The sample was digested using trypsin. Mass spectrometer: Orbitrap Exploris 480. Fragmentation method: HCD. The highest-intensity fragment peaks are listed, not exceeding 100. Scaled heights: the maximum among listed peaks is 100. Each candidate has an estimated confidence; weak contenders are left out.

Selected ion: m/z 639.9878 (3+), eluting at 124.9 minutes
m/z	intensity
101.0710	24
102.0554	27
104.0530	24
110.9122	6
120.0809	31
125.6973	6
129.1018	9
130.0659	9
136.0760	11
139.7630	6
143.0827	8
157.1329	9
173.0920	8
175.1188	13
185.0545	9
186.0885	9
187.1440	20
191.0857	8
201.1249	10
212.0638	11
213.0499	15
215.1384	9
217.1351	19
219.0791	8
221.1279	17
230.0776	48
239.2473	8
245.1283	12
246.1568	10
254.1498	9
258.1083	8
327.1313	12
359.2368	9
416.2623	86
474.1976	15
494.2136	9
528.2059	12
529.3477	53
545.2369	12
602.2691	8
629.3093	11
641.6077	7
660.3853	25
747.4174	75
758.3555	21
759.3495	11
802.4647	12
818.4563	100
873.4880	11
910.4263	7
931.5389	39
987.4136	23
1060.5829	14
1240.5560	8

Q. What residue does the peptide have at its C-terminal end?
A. Arginine (R).

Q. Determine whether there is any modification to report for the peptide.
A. No, there is none to report.

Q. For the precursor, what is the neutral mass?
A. From (m/z − 1.00728) × 3 we get 1916.942 Da.

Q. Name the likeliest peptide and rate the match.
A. DNPFAGQQEIASMLGLAR
Assignment confidence: firm, 99%
Runners-up: none

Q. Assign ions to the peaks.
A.
* 101.0710 = Q immonium
* 102.0554 = E immonium
* 104.0530 = M immonium
* 120.0809 = F immonium
* 175.1188 = y1
* 186.0885 = int GQ
* 191.0857 = int SM-28
* 212.0638 = b2-18
* 213.0499 = b2-17
* 217.1351 = int PF-28
* 219.0791 = int SM
* 230.0776 = b2
* 245.1283 = int PF
* 246.1568 = y2
* 258.1083 = int QE
* 327.1313 = b3
* 359.2368 = y3
* 416.2623 = y4
* 474.1976 = b4
* 528.2059 = b5-17
* 529.3477 = y5
* 545.2369 = b5
* 629.3093 = int PFAGQQ
* 660.3853 = y6
* 747.4174 = y7
* 818.4563 = y8
* 931.5389 = y9
* 987.4136 = b9
* 1060.5829 = y10
* 1240.5560 = b12-18

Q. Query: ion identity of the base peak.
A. m/z 818.4563 is labelled y8, which refers to the last 8 residues (ASMLGLAR), charge 1+.

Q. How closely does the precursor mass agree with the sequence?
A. m/z (calc) = 639.9878; error = +0.1 ppm.

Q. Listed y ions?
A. y1, y2, y3, y4, y5, y6, y7, y8, y9 and y10.